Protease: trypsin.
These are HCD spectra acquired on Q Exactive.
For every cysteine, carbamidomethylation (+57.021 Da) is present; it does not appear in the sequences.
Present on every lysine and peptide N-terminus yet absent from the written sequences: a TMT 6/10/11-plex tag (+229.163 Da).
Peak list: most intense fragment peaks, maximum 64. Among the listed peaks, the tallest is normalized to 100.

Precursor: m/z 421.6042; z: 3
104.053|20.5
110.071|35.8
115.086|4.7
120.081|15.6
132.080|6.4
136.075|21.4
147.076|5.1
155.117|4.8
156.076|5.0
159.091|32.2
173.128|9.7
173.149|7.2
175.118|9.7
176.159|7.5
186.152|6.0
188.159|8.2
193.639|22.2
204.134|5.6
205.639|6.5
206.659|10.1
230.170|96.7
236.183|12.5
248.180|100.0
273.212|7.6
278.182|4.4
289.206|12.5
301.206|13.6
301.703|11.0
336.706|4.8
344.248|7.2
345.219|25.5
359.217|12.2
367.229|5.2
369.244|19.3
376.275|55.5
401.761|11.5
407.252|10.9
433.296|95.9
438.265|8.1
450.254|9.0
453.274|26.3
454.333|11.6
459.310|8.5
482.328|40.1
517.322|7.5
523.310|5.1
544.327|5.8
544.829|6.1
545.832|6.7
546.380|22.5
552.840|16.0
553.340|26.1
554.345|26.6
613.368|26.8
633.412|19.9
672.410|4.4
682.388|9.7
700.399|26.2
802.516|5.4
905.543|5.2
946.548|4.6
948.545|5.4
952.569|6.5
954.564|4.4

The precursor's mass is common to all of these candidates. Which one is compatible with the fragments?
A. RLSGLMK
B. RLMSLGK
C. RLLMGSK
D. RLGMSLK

B, which is RLMSLGK. How many b and y ions match? 2 for A, 6 for B, 2 for C and 2 for D.

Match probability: 99%
Peak assignments: imm. M at 104.053; b1++ at 193.639; tag ion at 230.170; b4++ at 359.217; y1+ at 376.275; y2+ at 433.296; b2-NH3+ at 482.328; y3+ at 546.380; b3-NH3+ at 613.368; y4+ at 633.412; b4-NH3+ at 700.399